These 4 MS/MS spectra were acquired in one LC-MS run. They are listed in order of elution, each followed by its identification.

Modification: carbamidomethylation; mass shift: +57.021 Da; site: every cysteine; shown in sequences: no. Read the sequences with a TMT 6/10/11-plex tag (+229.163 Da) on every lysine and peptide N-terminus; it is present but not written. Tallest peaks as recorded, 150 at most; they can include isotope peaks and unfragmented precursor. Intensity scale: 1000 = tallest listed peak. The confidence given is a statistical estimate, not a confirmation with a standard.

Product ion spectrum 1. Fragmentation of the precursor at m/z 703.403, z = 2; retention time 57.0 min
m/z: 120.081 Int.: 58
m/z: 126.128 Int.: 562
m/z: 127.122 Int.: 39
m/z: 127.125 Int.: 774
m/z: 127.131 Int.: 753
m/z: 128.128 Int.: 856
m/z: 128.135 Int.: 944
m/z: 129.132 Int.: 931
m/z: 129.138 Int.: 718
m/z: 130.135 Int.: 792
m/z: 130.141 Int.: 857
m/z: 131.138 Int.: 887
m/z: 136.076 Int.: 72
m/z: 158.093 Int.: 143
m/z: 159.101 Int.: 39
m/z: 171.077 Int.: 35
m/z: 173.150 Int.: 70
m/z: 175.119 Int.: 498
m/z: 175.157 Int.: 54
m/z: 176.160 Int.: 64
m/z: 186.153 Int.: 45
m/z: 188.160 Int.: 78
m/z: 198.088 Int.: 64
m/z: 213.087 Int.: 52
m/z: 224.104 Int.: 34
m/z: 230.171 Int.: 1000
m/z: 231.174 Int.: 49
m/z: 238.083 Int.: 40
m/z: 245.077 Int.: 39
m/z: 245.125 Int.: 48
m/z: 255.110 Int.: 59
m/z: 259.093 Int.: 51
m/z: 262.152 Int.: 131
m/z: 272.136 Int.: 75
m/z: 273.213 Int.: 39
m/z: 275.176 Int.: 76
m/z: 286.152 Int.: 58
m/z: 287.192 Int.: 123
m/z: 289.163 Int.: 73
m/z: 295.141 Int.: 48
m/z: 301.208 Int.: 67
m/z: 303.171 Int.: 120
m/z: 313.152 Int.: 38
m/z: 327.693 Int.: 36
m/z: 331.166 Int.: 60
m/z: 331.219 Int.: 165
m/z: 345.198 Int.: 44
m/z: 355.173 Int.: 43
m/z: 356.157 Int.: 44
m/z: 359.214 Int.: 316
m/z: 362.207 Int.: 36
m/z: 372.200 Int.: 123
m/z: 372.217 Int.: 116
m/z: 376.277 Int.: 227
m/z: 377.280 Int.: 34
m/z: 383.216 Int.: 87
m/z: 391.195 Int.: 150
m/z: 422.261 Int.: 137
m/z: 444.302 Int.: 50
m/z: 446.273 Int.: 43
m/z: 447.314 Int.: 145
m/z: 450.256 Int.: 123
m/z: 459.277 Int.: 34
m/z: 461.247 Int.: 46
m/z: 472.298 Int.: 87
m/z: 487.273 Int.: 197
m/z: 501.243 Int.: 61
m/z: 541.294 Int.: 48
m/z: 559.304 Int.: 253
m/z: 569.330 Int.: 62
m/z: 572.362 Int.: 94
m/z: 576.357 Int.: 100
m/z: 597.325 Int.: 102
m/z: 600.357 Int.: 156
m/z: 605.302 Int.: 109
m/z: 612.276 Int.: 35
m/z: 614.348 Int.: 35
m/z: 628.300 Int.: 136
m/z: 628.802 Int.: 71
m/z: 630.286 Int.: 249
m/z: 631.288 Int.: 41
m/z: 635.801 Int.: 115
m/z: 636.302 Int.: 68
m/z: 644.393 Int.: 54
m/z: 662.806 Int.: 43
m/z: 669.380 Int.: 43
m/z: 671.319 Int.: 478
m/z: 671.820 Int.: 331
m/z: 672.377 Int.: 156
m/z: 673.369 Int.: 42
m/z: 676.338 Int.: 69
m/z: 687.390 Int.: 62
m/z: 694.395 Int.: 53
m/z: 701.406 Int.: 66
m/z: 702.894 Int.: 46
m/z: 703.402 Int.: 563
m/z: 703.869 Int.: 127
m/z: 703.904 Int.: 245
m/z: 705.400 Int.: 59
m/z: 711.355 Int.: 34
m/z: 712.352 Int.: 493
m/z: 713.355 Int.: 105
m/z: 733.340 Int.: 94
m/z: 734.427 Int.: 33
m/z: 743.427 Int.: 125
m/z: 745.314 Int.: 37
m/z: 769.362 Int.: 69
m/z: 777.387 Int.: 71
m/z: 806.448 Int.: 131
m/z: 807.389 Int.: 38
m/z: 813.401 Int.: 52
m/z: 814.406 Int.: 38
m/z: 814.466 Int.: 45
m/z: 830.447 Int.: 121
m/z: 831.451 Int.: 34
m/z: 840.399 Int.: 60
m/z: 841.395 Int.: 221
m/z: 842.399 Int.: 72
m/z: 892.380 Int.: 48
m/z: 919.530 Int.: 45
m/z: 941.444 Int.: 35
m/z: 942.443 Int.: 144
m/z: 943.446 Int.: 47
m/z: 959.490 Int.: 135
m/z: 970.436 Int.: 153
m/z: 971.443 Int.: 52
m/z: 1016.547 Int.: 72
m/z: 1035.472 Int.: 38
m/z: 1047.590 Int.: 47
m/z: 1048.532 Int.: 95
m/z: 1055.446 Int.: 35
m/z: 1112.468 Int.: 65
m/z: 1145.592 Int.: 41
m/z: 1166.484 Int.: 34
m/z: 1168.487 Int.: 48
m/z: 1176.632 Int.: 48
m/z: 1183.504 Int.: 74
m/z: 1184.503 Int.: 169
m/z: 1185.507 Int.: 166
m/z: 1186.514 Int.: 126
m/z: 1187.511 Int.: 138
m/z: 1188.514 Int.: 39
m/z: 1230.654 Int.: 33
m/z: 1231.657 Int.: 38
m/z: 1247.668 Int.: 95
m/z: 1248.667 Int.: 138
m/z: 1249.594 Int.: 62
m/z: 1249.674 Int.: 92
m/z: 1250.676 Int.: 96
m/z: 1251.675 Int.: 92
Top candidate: EQLTEEAK, 0.99
Theoretical neutral mass: 1404.7866 Da | Explained intensity: 54% | Neutral mass: 1404.791 Da
Annotated peaks: 376.277 y1 | 447.314 y2 | 576.357 y3 | 705.400 y4 | 806.448 y5 | 919.530 y6 | 1047.590 y7 | 359.214 b1 | 487.273 b2 | 600.357 b3 | 701.406 b4 | 830.447 b5 | 959.490 b6 | 687.390 y4-H2O | 331.219 a1 | 459.277 a2 | 572.362 a3 | 694.395 precursor-H2O 2+ | 703.402 precursor 2+ | 230.171 whole tag | 126.128 tag reporter | 127.122 tag reporter | 127.125 tag reporter | 127.131 tag reporter | 128.128 tag reporter | 128.135 tag reporter | 129.132 tag reporter | 129.138 tag reporter | 130.135 tag reporter | 130.141 tag reporter | 131.138 tag reporter | 231.174 whole tag 13C | 377.280 y1 13C | 703.904 precursor 2+ 13C | 831.451 b5 13C
Probably mixed in: AGNSLAASTAEETAGSAQSR, charge 3, m/z 703.36; its peaks: 175.119 y1 | 262.152 y2 | 461.247 y4 | 559.304 b4 | 605.302 y6 | 676.338 y7 | 743.427 b6 | 777.387 y8 | 814.466 b7 | 1035.472 y10

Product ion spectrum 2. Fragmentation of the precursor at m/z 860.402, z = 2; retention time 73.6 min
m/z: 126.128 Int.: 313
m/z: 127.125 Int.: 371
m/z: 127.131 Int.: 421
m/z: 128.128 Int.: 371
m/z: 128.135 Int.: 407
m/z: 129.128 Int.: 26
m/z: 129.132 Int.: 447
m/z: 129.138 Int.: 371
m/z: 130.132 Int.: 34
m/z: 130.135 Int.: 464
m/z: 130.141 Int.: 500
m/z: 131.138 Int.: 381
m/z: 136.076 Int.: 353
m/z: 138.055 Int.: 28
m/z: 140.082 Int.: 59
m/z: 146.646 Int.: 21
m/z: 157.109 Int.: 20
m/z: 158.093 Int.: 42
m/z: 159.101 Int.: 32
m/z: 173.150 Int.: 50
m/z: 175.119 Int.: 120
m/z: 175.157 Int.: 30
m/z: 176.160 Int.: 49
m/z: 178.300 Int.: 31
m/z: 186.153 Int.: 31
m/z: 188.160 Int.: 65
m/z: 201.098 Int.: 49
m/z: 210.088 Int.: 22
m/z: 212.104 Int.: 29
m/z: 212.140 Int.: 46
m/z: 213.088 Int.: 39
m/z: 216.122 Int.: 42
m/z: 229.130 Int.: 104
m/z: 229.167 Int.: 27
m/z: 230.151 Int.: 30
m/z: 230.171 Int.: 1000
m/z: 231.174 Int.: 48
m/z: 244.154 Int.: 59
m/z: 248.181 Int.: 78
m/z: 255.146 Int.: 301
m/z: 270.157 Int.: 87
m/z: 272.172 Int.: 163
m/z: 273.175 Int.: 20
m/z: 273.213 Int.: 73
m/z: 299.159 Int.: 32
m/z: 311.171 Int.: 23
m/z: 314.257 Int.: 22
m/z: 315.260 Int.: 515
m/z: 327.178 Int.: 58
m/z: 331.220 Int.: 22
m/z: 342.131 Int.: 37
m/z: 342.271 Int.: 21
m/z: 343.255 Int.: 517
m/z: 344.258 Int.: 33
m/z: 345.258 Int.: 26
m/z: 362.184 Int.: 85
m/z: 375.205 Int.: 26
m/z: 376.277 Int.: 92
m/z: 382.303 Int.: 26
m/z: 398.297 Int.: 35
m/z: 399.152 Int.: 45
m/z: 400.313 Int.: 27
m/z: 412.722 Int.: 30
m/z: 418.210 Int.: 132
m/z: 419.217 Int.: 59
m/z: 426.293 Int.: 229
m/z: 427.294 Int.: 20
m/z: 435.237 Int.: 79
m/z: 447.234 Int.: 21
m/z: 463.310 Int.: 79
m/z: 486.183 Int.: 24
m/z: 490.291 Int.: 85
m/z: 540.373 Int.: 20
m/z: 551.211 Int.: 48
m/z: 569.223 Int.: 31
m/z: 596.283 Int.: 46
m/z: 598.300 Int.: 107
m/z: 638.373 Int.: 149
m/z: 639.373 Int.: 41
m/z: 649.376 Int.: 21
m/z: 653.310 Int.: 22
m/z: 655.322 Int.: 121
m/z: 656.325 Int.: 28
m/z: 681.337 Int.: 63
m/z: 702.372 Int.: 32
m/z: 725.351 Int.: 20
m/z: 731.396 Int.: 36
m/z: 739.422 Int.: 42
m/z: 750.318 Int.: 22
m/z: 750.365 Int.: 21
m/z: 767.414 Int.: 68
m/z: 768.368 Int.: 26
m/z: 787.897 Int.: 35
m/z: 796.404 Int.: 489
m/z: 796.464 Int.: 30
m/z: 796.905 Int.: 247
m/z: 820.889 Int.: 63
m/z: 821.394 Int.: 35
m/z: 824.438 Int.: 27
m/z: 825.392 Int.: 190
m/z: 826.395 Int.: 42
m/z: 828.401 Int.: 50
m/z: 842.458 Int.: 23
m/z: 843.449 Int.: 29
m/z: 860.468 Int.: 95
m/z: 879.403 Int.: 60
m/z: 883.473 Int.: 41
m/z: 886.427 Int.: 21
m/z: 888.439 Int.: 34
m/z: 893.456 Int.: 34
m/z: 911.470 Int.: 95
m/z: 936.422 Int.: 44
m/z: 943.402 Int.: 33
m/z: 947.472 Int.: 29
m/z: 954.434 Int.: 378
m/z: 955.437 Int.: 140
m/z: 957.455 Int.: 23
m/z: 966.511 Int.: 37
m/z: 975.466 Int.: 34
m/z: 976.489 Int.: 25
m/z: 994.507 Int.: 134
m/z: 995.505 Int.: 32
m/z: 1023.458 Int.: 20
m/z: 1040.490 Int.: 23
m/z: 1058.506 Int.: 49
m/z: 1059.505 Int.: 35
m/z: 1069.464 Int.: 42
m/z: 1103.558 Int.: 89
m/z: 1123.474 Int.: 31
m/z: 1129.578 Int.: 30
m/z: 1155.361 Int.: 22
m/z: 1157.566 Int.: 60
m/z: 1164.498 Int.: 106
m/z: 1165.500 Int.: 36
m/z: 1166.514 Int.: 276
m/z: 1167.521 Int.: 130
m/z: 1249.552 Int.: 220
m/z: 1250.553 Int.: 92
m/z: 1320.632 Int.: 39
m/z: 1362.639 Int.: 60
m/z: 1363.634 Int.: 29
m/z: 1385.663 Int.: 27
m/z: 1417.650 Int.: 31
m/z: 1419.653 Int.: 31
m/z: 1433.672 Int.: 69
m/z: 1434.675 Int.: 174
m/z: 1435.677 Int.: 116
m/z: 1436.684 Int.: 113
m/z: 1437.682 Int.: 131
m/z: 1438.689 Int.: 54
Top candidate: LM[+15.9949]PDEGSM[+15.9949]YYPR, 0.99
Theoretical neutral mass: 1718.7847 Da | Explained intensity: 65% | Neutral mass: 1718.789 Da
Annotated peaks: 175.119 y1 | 272.172 y2 | 435.237 y3 | 598.300 y4 | 343.255 b1 | 490.291 b2 | 702.372 b4 | 888.439 b6 | 975.466 b7 | 157.109 y1-H2O | 158.093 y1-NH3 | 255.146 y2-NH3 | 418.210 y3-NH3 | 681.337 y5-CH4SO | 768.368 y6-CH4SO | 825.392 y7-CH4SO | 954.434 y8-CH4SO | 1069.464 y9-CH4SO | 1166.514 y10-CH4SO | 426.293 b2-CH4SO | 638.373 b4-CH4SO | 767.414 b5-CH4SO | 824.438 b6-CH4SO | 911.470 b7-CH4SO | 957.455 b7-H2O | 1058.506 b8-CH4SO | 315.260 a1 | 947.472 a7 | 828.401 precursor-CH4SO 2+ | 342.131 int(PDE) | 399.152 int(PDEG) | 486.183 int(PDEGS) | 136.076 immonium Y | 230.171 whole tag | 126.128 tag reporter | 127.125 tag reporter | 127.131 tag reporter | 128.128 tag reporter | 128.135 tag reporter | 129.128 tag reporter | 129.132 tag reporter | 129.138 tag reporter | 130.132 tag reporter | 130.135 tag reporter | 130.141 tag reporter | 131.138 tag reporter | 231.174 whole tag 13C | 273.175 y2 13C | 344.258 b1 13C | 419.217 y3-NH3 13C | 427.294 b2-CH4SO 13C | 639.373 b4-CH4SO 13C | 826.395 y7-CH4SO 13C | 955.437 y8-CH4SO 13C | 1059.505 b8-CH4SO 13C | 1167.521 y10-CH4SO 13C

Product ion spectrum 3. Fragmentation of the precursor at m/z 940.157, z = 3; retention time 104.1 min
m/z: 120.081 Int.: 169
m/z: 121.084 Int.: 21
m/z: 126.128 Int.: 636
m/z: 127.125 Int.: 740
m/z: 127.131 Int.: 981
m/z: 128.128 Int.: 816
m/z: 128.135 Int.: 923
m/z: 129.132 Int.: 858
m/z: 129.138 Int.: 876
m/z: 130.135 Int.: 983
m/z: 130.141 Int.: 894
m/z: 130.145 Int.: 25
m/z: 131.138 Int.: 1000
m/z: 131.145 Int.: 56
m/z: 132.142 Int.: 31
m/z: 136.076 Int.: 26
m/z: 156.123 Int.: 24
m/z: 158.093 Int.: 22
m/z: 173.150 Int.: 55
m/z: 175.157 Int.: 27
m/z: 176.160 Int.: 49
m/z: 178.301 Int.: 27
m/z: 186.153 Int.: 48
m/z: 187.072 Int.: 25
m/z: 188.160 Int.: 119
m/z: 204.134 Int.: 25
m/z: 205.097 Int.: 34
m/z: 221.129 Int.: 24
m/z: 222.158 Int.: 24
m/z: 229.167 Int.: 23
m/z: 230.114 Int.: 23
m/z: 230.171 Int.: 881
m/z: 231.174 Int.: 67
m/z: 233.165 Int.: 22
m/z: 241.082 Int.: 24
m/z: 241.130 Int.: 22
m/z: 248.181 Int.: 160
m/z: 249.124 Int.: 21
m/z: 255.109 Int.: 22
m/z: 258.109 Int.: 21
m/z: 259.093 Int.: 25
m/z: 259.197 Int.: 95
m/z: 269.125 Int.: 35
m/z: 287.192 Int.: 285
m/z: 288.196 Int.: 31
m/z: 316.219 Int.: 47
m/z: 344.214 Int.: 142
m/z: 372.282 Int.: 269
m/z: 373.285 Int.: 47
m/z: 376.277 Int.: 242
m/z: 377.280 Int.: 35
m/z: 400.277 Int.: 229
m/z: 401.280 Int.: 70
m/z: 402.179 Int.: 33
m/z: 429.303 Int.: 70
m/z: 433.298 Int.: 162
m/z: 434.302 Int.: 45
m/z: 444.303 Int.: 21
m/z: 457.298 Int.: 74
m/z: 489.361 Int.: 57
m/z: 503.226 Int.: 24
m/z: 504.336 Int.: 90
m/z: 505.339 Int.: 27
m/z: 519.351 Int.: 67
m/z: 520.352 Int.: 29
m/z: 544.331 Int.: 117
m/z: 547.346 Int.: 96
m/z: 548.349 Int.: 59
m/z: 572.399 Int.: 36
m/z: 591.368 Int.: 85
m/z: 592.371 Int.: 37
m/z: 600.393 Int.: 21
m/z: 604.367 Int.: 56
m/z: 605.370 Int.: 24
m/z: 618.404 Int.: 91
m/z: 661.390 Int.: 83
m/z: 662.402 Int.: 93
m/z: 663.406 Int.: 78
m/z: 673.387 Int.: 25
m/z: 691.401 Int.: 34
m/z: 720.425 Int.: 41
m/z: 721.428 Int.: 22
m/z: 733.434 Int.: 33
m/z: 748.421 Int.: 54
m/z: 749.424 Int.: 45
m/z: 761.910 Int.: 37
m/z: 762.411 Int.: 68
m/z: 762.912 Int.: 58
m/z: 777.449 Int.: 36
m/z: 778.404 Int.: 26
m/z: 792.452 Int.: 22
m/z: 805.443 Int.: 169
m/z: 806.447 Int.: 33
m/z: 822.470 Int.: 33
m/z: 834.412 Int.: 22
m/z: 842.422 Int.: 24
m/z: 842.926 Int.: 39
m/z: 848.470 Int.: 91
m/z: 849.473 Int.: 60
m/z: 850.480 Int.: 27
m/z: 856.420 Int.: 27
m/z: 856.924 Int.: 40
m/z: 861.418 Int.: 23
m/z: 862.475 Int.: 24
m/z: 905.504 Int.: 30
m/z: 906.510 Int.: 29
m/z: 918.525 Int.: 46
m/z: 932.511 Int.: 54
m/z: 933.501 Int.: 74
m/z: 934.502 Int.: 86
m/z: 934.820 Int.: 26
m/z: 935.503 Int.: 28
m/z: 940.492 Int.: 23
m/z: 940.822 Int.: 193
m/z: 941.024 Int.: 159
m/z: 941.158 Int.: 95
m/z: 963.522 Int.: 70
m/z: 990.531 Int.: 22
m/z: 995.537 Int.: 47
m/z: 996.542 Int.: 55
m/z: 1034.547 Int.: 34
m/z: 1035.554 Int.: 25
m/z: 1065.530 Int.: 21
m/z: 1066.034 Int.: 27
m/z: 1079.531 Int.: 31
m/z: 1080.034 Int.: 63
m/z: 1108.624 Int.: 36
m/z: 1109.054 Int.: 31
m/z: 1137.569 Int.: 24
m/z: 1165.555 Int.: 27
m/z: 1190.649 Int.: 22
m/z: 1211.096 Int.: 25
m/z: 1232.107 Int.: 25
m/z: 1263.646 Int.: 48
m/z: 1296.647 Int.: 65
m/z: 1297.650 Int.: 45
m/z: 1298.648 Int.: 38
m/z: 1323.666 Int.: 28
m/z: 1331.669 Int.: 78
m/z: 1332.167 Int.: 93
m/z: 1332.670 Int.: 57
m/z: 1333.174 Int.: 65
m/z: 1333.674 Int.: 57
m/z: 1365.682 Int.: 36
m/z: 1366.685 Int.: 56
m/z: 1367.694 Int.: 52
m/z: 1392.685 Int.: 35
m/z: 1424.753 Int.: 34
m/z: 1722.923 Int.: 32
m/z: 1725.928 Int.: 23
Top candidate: GLFGGSGQTFDREELFGEASAGK, 0.99
Theoretical neutral mass: 2817.4339 Da | Explained intensity: 80% | Neutral mass: 2817.449 Da
Annotated peaks: 376.277 y1 | 433.298 y2 | 504.336 y3 | 591.368 y4 | 662.402 y5 | 848.470 y7 | 995.537 y8 | 1108.624 y9 | 761.910 y12 2+ | 1079.531 y18 2+ | 287.192 b1 | 400.277 b2 | 547.346 b3 | 604.367 b4 | 661.390 b5 | 748.421 b6 | 805.443 b7 | 933.501 b8 | 1034.547 b9 | 1296.647 b11 | 259.197 a1 | 372.282 a2 | 519.351 a3 | 720.425 a6 | 777.449 a7 | 905.504 a8 | 187.072 int(GE) | 205.097 int(FG) | 221.129 int(TF-CO) | 230.114 int(QT) | 241.082 int(EE-H2O) | 249.124 int(TF) | 258.109 int(GEA) | 259.093 int(EE) | 120.081 immonium F | 230.171 whole tag | 126.128 tag reporter | 127.125 tag reporter | 127.131 tag reporter | 128.128 tag reporter | 128.135 tag reporter | 129.132 tag reporter | 129.138 tag reporter | 130.135 tag reporter | 130.141 tag reporter | 130.145 tag reporter | 131.138 tag reporter | 131.145 tag reporter | 121.084 immonium F 13C | 132.142 tag reporter 13C | 231.174 whole tag 13C | 288.196 b1 13C | 373.285 a2 13C | 377.280 y1 13C | 401.280 b2 13C | 434.302 y2 13C | 505.339 y3 13C | 520.352 a3 13C | 548.349 b3 13C | 592.371 y4 13C | 605.370 b4 13C | 663.406 y5 13C | 721.428 a6 13C | 749.424 b6 13C | 762.411 y12 2+ 13C | 762.912 y12 2+ 13C2 | 806.447 b7 13C | 849.473 y7 13C | 850.480 y7 13C2 | 906.510 a8 13C | 934.502 b8 13C | 935.503 b8 13C2 | 996.542 y8 13C | 1035.554 b9 13C | 1080.034 y18 2+ 13C | 1297.650 b11 13C | 1298.648 b11 13C2
Probably mixed in: NLSFNITEDELK, charge 2, m/z 941.02; its peaks: 457.298 b2 | 489.361 y2 | 544.331 b3 | 618.404 y3 | 691.401 b4 | 733.434 y4 | 862.475 y5 | 918.525 b6 | 963.522 y6 | 1190.649 y8 | 1263.646 b9 | 1392.685 b10 | 1424.753 y10

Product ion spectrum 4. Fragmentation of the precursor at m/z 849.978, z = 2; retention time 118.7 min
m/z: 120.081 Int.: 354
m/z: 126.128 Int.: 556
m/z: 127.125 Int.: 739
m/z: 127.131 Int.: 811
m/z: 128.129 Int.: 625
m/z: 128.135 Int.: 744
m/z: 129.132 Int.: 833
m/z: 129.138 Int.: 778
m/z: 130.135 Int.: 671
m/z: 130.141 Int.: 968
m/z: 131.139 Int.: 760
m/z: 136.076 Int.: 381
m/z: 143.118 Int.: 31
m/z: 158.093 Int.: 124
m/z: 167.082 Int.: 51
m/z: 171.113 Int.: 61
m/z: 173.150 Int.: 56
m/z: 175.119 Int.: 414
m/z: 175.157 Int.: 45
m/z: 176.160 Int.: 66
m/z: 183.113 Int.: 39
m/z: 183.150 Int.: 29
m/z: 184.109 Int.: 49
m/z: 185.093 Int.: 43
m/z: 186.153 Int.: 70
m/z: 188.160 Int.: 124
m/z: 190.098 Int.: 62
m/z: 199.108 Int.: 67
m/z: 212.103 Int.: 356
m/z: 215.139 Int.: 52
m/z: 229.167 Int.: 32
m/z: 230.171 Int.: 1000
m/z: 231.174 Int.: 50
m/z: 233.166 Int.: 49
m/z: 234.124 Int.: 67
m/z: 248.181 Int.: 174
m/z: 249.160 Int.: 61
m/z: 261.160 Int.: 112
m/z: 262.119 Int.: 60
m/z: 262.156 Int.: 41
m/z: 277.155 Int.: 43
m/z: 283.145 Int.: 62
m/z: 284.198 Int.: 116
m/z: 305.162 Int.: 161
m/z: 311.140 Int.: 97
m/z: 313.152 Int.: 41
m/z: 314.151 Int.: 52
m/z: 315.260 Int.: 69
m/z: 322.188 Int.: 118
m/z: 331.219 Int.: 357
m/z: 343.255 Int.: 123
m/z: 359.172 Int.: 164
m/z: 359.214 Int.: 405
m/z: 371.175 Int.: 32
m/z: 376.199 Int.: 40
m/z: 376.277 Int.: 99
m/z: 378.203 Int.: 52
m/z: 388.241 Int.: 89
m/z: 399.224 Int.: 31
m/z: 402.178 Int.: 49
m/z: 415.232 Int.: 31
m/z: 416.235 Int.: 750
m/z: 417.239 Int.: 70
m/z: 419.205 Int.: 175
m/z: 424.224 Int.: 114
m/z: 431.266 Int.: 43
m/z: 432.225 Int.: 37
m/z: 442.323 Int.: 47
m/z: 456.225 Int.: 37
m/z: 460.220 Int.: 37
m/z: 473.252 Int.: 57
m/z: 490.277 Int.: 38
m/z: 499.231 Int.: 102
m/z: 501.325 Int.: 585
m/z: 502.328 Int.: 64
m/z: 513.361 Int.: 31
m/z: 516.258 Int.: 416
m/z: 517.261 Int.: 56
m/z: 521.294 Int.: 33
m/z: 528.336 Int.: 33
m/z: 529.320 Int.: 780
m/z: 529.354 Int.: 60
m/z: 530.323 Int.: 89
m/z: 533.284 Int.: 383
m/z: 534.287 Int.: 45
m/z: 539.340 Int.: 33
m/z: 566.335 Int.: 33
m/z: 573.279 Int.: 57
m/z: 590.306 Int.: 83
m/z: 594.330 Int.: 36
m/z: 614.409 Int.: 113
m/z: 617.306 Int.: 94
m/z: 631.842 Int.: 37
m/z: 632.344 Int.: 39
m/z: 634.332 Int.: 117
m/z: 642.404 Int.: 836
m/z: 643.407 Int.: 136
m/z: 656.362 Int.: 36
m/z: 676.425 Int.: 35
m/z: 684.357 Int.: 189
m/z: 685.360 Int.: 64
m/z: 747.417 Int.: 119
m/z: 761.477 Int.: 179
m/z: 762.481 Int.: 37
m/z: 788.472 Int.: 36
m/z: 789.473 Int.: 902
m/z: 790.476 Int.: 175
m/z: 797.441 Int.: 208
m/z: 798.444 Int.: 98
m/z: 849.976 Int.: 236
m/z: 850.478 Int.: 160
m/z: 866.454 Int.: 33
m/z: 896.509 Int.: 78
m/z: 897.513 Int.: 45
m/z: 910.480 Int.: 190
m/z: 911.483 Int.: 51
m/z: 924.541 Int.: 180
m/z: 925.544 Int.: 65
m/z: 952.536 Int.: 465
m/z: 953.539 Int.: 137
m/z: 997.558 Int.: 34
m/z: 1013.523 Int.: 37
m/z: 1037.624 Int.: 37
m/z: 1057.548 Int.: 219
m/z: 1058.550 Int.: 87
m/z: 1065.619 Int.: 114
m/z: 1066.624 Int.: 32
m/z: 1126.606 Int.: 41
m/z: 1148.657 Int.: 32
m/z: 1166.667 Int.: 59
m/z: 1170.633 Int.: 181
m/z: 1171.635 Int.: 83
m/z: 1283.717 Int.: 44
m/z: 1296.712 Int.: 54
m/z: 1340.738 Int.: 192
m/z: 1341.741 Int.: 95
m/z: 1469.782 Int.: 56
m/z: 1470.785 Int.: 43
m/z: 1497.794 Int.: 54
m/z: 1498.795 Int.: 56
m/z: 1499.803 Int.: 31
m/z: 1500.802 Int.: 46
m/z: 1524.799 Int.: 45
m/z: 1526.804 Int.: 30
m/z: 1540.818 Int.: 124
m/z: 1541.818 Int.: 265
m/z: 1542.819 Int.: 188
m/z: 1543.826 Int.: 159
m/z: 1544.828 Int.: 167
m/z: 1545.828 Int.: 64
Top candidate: EGILFYITPNFR, 0.99
Theoretical neutral mass: 1697.9344 Da | Explained intensity: 83% | Neutral mass: 1697.941 Da
Annotated peaks: 175.119 y1 | 322.188 y2 | 533.284 y4 | 634.332 y5 | 747.417 y6 | 910.480 y7 | 1057.548 y8 | 1170.633 y9 | 1283.717 y10 | 1340.738 y11 | 359.214 b1 | 416.235 b2 | 529.320 b3 | 642.404 b4 | 789.473 b5 | 952.536 b6 | 1065.619 b7 | 1166.667 b8 | 158.093 y1-NH3 | 305.162 y2-NH3 | 419.205 y3-NH3 | 516.258 y4-NH3 | 617.306 y5-NH3 | 1148.657 b8-H2O | 331.219 a1 | 388.241 a2 | 501.325 a3 | 614.409 a4 | 761.477 a5 | 924.541 a6 | 1037.624 a7 | 849.976 precursor 2+ | 143.118 int(GI-CO) | 171.113 int(GI) | 184.109 int(PN-CO) | 199.108 int(TP) | 212.103 int(PN) | 215.139 int(IT) | 233.166 int(LF-CO) | 234.124 int(NF-CO) | 249.160 int(YI-CO) | 261.160 int(LF) | 262.119 int(NF) | 277.155 int(YI) | 283.145 int(FY-CO) | 284.198 int(GIL) | 311.140 int(FY) | 313.152 int(TPN) | 359.172 int(PNF) | 378.203 int(YIT) | 424.224 int(LFY) | 431.266 int(GILF) | 460.220 int(TPNF) | 120.081 immonium F | 136.076 immonium Y | 230.171 whole tag | 126.128 tag reporter | 127.125 tag reporter | 127.131 tag reporter | 128.129 tag reporter | 128.135 tag reporter | 129.132 tag reporter | 129.138 tag reporter | 130.135 tag reporter | 130.141 tag reporter | 131.139 tag reporter | 231.174 whole tag 13C | 417.239 b2 13C | 502.328 a3 13C | 517.261 y4-NH3 13C | 530.323 b3 13C | 534.287 y4 13C | 643.407 b4 13C | 762.481 a5 13C | 790.476 b5 13C | 850.478 precursor 2+ 13C | 911.483 y7 13C | 925.544 a6 13C | 953.539 b6 13C | 1058.550 y8 13C | 1066.624 b7 13C | 1171.635 y9 13C | 1341.741 y11 13C

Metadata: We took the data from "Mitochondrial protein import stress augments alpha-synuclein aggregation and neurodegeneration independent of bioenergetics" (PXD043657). The sample comes from Mus musculus. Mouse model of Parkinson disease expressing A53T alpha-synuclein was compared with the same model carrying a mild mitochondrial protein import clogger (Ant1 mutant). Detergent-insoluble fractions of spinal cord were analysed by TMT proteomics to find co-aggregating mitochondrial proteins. Recorded for this sample: material: spinal cord, Triton X-100 insoluble fraction; extract: 0.5% Triton X-100 insoluble fraction. Protease for the digest: trypsin. Mass spectrometer used: Orbitrap Fusion Lumos.